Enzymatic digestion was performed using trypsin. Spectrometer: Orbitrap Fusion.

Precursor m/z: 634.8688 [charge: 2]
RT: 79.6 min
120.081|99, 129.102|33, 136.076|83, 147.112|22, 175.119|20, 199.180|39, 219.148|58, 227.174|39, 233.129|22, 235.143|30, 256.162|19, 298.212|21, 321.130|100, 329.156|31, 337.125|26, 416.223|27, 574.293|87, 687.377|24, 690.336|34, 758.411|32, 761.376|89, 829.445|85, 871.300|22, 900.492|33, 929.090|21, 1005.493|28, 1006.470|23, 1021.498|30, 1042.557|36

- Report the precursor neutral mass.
  1267.723 Da, where the mass equals 2 times (m/z − 1.00728).

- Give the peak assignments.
  y1 +R 175.119
y4 +PGS 416.223
y6 +SA 574.293
y7 +L 687.377
y8 +A 758.411
y9 +A 829.445
y10 +A 900.492
y12 +AA 1042.557
b2 +LL 227.174
b3 +A 298.212
a2 199.180

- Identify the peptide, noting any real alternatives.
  {"LLAAAAALSAPGSR": 0.99}